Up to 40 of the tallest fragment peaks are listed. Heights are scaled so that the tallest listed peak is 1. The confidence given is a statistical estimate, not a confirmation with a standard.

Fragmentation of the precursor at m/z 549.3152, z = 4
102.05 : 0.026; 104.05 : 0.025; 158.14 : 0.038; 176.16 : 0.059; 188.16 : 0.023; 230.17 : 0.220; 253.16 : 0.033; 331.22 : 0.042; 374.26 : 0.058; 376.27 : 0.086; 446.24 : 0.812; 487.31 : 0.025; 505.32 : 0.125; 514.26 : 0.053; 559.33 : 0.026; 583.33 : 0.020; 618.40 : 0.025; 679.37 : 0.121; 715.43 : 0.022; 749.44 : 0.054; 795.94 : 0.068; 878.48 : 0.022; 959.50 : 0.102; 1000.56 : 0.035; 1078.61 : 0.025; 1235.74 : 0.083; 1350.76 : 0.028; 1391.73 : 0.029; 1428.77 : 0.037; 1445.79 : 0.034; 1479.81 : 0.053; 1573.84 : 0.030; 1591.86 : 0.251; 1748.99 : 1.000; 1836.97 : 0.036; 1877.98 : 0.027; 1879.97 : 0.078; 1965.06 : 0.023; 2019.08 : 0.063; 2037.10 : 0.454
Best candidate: (+229.16)-TDLREDK(+229.16)EMIEK(+229.16), confident, 99%
Modifications: a TMT 6/10/11-plex tag on the N-terminus, a TMT 6/10/11-plex tag on K7 and a TMT 6/10/11-plex tag on K12 | Formula: C86[13C]12H167N20[15N]3O30S | Mass error: +1.5 ppm | Intensity explained: 67% | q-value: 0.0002 | Protein match: Ras-related C3 botulinum toxin substrate 1 (NEMVEDRAFT_v1g172175, A7SMN7) | Species: Nematostella vectensis | Precursor neutral mass: 2193.232 Da | Order not fixed by the main ion series: none
Interpreted peaks:
102.05 E immonium
104.05 M immonium
230.17 whole tag
253.16 y2 2+
331.22 b1
376.27 y1
446.24 b2
487.31 y2-H2O
505.32 y2
514.26 internal DLRE
559.33 b3
618.40 y3
715.43 b4
749.44 y4
878.48 y5
959.50 b6
1235.74 y6
1350.76 y7
1428.77 b8-NH3
1445.79 b8
1479.81 y8
1748.99 y10

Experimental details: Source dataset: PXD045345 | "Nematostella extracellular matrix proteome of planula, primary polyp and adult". Sample species: Nematostella vectensis. Experimental condition: material: decellularized mesoglea (extracellular matrix). The sample was digested using trypsin. Acquisition instrument: Q Exactive.